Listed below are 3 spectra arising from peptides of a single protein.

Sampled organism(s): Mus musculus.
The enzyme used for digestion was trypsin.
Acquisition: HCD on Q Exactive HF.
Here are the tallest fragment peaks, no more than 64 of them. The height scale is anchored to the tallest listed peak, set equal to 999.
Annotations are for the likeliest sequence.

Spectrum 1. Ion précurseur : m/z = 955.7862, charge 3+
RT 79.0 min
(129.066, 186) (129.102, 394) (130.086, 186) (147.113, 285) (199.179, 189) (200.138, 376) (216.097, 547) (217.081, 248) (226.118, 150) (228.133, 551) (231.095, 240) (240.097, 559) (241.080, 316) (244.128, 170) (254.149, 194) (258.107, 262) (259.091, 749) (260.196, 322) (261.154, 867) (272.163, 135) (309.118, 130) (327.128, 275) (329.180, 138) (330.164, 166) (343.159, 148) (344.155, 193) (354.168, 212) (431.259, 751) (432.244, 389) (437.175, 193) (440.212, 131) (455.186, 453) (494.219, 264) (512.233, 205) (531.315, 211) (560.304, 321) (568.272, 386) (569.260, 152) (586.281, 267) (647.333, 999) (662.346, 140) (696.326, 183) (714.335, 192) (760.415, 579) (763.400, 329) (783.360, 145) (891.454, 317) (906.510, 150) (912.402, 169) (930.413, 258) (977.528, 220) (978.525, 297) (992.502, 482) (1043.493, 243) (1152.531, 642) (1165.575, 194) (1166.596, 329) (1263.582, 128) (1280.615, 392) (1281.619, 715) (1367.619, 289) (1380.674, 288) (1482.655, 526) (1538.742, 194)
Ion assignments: y1-H2O at 129.102 | y1-NH3 at 130.086 | y1 at 147.113 | internal LN-CO at 200.138 | internal QS at 216.097 | internal SE at 217.081 | internal LN at 228.133 | b2-H2O at 240.097 | b2-NH3 at 241.080 | y2-NH3 at 244.128 | b2 at 258.107 | y2 at 261.154 | b3-H2O at 327.128 | internal SQL at 329.180 | internal SEL at 330.164 | internal NID at 343.159 | internal QSQ at 344.155 | y4 at 431.259 | b4-H2O at 455.186 | y5 at 560.304 | b5-H2O at 568.272 | b5-NH3 at 569.260 | b5 at 586.281 | y6 at 647.333 | b6-H2O at 696.326 | b6 at 714.335 | y7 at 760.415 | b7-H2O at 783.360 | y8 at 891.454 | b8-H2O at 912.402 | b8 at 930.413 | y9 at 992.502 | b9 at 1043.493 | y10 at 1152.531 | y12 at 1367.619 | y13 at 1482.655
First choice: EQSQLQSELLNIDSQC(+57.02)TMLSEGINK - 0.99

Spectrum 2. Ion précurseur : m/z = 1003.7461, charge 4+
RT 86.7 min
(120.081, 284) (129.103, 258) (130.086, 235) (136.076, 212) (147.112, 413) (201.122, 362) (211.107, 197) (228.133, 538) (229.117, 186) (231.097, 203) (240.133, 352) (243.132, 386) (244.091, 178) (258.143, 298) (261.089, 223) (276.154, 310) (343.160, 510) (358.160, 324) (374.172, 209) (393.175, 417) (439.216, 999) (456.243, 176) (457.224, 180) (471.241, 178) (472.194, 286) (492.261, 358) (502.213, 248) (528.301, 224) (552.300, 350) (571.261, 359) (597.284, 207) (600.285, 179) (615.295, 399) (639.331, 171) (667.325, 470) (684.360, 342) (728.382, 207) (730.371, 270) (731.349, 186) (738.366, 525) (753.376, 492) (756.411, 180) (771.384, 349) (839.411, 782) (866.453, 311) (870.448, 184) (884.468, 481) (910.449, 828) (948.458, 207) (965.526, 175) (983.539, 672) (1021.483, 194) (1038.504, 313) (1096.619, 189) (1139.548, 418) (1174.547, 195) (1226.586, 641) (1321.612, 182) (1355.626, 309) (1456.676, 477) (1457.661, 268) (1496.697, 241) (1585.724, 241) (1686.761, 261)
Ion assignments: y1-H2O at 129.103 | y1-NH3 at 130.086 | imm Y at 136.076 | y1 at 147.112 | internal IS at 201.122 | b2-NH3 at 211.107 | b2 at 228.133 | internal DI at 229.117 | internal TE at 231.097 | internal LE at 243.132 | internal QD at 244.091 | y2-H2O at 258.143 | internal EM at 261.089 | y2 at 276.154 | b3 at 343.160 | internal LED at 358.160 | internal IEM at 374.172 | y3 at 439.216 | b4 at 456.243 | internal DIDI at 457.224 | internal LEDI at 471.241 | y4 at 552.300 | y5 at 667.325 | y6 at 738.366 | b7-H2O at 753.376 | b7 at 771.384 | y7 at 839.411 | b8-H2O at 866.453 | b8 at 884.468 | y8 at 910.449 | b9-H2O at 965.526 | b9 at 983.539 | y9-NH3 at 1021.483 | y9 at 1038.504 | b10 at 1096.619 | y10 at 1139.548 | y11 at 1226.586 | y12 at 1355.626 | y13 at 1456.676 | y14 at 1585.724 | y15 at 1686.761
First choice: VQDIDISLVLGSLEDIIEMELTETESTQATADIYEK - 0.99

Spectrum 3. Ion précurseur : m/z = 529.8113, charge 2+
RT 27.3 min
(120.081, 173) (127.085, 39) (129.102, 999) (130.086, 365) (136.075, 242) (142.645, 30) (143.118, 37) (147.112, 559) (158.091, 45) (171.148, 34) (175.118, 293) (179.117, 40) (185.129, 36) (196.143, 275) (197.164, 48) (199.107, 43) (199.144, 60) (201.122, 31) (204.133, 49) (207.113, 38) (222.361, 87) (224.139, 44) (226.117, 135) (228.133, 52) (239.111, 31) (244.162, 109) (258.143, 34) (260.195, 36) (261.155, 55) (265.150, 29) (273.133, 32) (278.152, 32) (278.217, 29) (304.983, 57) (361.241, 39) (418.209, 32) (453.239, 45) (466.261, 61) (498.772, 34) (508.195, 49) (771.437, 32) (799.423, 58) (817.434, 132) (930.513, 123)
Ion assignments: y1-H2O at 129.102 | y1-NH3 at 130.086 | y1 at 147.112 | y2 at 260.195 | y3 at 361.241 | b4-NH3 at 453.239 | b7 at 799.423 | y7 at 817.434 | y8 at 930.513
First choice: KLNNIDTLK - 0.98

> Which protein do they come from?
Structural maintenance of chromosomes protein 1B (Smc1b, Q920F6).

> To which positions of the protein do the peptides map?
EQSQLQSELLNIDSQCTMLSEGINK (733-757), KLNNIDTLK (831-839), VQDIDISLVLGSLEDIIEMELTETESTQATADIYEK (935-970).

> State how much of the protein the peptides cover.
That is 70 of 1248 residues, so 6%.